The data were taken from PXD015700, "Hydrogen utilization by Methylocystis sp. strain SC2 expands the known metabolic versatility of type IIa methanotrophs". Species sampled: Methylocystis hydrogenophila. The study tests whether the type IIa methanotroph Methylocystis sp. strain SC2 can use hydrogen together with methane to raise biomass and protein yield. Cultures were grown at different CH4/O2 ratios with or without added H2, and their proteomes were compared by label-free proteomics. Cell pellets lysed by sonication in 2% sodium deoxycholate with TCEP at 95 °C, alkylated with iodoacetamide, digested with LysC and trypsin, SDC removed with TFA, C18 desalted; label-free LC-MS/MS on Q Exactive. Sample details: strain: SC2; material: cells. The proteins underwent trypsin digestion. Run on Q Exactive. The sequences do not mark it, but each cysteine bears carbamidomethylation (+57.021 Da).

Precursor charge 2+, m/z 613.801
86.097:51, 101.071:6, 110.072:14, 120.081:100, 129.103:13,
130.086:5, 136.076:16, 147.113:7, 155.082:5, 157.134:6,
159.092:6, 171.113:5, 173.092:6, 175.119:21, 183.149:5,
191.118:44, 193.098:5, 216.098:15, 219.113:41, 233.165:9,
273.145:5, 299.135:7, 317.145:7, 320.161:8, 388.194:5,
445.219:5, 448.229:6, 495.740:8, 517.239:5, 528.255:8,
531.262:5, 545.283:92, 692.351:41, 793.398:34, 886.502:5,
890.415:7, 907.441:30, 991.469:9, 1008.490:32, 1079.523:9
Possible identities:
- FATNTFPSWR (confidence 0.99)
Modified residues: none
Molecular formula: C58H79N15O15
Calculated monoisotopic mass: 1225.5880 Da
Share of listed intensity explained: 79%
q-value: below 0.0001
Precursor neutral mass: 1225.587 Da
Order taken from the database: S8-W9
Peak labels: 120.08: F immonium, 155.08: int AT-H2O, 159.09: W immonium, 173.09: int AT, 175.12: y1, 191.12: a2, 216.10: int TN, 219.11: b2, 299.14: int TNT-H2O, 317.15: int TNT, 320.16: b3, 388.19: y6-H2O(2+), 445.22: y7-H2O(2+), 448.23: y3, 495.74: y8-H2O(2+), 517.24: b5-H2O, 528.26: y4-NH3, 531.26: y9-H2O(2+), 545.28: y4, 692.35: y5, 793.40: y6, 890.42: y7-NH3, 907.44: y7, 991.47: y8-NH3, 1008.49: y8, 1079.52: y9